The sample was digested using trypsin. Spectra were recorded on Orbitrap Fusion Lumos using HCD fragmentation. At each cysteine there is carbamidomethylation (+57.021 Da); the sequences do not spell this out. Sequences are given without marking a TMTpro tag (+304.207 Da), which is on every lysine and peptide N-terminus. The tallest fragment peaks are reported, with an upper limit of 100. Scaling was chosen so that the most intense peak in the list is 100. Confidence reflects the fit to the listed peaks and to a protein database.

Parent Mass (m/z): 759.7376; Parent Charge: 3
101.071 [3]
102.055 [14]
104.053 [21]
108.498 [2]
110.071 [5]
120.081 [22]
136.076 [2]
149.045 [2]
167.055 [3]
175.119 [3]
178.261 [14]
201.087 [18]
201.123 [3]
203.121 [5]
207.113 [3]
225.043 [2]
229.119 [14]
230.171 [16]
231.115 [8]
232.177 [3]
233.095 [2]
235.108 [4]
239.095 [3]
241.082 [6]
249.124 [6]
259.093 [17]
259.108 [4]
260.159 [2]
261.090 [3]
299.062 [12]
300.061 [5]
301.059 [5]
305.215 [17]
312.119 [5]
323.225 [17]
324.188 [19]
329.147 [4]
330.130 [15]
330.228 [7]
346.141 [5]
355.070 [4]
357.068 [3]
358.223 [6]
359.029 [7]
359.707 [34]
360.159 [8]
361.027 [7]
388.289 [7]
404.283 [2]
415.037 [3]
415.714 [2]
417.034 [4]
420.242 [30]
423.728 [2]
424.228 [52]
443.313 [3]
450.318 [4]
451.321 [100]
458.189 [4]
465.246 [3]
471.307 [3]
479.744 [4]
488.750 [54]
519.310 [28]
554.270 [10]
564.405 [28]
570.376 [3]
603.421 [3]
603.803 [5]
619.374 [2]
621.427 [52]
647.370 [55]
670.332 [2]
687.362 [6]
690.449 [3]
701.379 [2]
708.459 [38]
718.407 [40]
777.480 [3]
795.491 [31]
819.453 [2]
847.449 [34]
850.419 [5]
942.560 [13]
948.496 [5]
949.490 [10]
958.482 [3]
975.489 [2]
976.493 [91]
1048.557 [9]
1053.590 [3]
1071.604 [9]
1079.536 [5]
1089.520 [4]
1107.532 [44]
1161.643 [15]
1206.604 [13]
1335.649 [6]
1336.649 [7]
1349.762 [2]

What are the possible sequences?
N[+0.9840]VQAEEMVEFSSGLK (confident, 99%)

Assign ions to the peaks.
101.071: Imm-Q, 102.055: Imm-E, 104.053: Imm-M, 120.081: Imm-F, 201.087: int(AE), 201.123: int(VE-28), 203.121: int(MV-28), 207.113: int(FS-28), 229.119: int(VE), 231.115: int(MV), 233.095: int(EM-28), 235.108: int(FS), 241.082: int(EE-18), 259.093: int(EE), 261.090: int(EM), 305.215: cleaved tag, 312.119: int(AEE-18), 329.147: int(QAE), 330.130: int(AEE), 360.159: int(EMV), 420.242: b1, 451.321: y1, 458.189: int(QAEE), 519.310: b2, 564.405: y2, 619.374: a3, 621.427: y3, 647.370: b3, 690.449: y4-18, 701.379: b4-17, 708.459: y4, 718.407: b4, 777.480: y5-18, 795.491: y5, 819.453: a5, 847.449: b5, 942.560: y6, 948.496: a6, 958.482: b6-18, 976.493: b6, 1053.590: y7-18, 1071.604: y7, 1079.536: a7, 1089.520: b7-18, 1107.532: b7, 1206.604: b8, 1335.649: b9, 1336.649: b9 M+1